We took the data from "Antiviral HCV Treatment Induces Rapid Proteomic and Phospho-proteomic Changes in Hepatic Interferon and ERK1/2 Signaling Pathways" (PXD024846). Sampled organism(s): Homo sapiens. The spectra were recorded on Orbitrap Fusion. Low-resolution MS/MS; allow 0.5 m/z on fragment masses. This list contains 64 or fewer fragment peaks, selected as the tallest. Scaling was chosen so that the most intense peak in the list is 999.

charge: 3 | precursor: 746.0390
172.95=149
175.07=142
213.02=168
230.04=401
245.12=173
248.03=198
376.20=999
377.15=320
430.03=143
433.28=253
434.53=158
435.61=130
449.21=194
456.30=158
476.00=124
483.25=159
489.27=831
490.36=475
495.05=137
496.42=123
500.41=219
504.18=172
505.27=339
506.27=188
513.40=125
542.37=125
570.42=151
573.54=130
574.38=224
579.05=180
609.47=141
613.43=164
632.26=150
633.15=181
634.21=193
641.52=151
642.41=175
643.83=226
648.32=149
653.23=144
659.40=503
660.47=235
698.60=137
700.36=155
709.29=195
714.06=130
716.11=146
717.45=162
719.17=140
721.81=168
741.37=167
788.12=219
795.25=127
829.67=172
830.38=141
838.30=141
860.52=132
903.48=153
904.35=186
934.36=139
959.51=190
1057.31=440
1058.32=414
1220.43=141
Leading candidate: (tmt)-LSSS(ph)DEEYLDEGLLK(tmt)
ID confidence: low
Could also be: (tmt)-LSS(ph)SDEEYLDEGLLK(tmt) (very low); (tmt)-LS(ph)SSDEEYLDEGLLK(tmt) (very low)
These differ only in where the modification sits.
Organism: Homo sapiens
Matched peaks, assuming the first: y1 = 376.20 | y2 = 489.27 | y2(2+) = 245.12 | y4 = 659.40 | y6 = 903.48 | y10(2+) = 719.17 | y12(2+) = 860.52 | y13(2+) = 904.35 | b7 = 1057.31 | b8 = 1220.43 | y4-17 = 642.41 | b6-98 = 830.38 | y1 13C = 377.15 | y4 13C = 660.47